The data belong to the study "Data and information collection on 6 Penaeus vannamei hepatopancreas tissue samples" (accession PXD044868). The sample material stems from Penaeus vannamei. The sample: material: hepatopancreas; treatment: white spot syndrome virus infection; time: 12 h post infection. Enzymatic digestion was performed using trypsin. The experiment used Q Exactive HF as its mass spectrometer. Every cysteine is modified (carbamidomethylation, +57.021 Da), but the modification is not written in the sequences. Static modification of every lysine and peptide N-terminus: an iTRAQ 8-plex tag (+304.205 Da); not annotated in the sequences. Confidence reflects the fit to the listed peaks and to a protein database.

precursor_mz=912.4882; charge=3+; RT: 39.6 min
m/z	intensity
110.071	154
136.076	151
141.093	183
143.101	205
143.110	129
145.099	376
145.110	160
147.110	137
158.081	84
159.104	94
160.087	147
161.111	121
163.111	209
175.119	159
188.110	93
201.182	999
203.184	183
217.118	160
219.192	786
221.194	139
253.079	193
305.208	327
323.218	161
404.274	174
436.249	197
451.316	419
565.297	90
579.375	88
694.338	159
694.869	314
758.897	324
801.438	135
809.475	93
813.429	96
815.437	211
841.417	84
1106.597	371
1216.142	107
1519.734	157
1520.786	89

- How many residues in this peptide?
  It has 15 residues.

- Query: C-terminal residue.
  Lysine, i.e. K.

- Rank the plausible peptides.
  MEEFKDQLPAEETQK
Match confidence: very strong

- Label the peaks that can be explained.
  451.316 = y1, 579.375 = y2, 809.475 = y4, 1106.597 = y7, 436.249 = b1, 565.297 = b2, 694.338 = b3, 841.417 = b4, 694.869 = b6(2+), 758.897 = b7(2+), 815.437 = b8(2+)